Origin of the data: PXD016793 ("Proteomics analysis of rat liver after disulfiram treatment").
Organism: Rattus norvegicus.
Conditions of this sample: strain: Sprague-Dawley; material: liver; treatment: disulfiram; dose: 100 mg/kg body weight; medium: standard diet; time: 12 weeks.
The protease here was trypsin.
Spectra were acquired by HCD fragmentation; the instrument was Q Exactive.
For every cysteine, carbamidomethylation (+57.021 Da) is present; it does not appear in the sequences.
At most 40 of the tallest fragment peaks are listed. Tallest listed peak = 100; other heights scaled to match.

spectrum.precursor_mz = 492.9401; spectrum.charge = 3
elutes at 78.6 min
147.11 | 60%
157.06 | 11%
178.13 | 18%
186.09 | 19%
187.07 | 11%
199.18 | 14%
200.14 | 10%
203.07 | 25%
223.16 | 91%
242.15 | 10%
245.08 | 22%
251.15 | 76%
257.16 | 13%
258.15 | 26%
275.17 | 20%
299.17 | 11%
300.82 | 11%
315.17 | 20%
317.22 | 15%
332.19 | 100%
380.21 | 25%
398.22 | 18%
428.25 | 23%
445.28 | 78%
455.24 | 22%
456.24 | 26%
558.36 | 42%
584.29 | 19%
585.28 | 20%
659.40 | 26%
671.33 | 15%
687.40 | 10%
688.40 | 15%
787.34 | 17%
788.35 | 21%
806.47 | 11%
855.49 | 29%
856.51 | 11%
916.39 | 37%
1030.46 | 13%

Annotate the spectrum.
y1 +K = 147.11 | y3 +VA = 317.22 | y4 +Q = 445.28 | y5 +I = 558.36 | y6 +T = 659.40 | y7 +F = 806.47 | b2 +AK = 200.14 | b4 +EV = 428.25 | b7 +GAD = 671.33 | internal QVA = 299.17

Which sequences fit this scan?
{"AKEVGADFTIQVAK": "99%"}
Probable second peptide in the scan: HIFGESDELIGQK (3+), giving b2 = 251.15 | y2 = 275.17 | y3 = 332.19 | b3 = 398.22 | b4 = 455.24 | b5 = 584.29 | y6 = 687.40